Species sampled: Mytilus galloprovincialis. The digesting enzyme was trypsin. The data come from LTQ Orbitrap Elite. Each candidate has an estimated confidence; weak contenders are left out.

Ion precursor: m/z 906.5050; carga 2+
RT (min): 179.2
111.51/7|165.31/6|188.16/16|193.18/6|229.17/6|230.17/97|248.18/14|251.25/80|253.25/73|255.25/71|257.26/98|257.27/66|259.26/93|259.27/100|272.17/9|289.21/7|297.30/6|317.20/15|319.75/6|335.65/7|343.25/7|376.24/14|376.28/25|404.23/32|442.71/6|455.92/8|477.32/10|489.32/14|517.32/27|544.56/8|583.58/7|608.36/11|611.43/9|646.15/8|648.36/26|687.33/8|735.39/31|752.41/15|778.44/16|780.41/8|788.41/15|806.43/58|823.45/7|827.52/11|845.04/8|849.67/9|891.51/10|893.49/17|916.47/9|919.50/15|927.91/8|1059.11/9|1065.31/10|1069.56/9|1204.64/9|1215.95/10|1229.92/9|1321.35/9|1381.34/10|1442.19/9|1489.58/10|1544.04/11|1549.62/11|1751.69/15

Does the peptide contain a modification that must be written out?
Yes, the peptide bears a TMT 6/10/11-plex tag on the N-terminus and a TMT 6/10/11-plex tag on K13.

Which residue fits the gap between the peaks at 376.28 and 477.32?
The distance between the peaks is 101.04, which fits the residue mass of threonine (T), 101.05.

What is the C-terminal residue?
K, that is, lysine.

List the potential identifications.
(tmt)-SSLMSAILGDMTK(tmt)
Est. probability: 99%

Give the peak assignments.
tag ion at 230.17 | a1 at 289.21 | b1 at 317.20 | a2 at 376.24 | y1 at 376.28 | b2 at 404.23 | y2 at 477.32 | a3 at 489.32 | b3 at 517.32 | y3 at 608.36 | b4 at 648.36 | b5 at 735.39 | a6 at 778.44 | y5 at 780.41 | b6-H2O at 788.41 | b6 at 806.43 | y6 at 893.49 | b7 at 919.50 | b10 at 1204.64

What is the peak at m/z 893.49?
The peak at m/z 893.49 is the ion y6, which here means the last 6 residues (LGDMTK), charge 1+.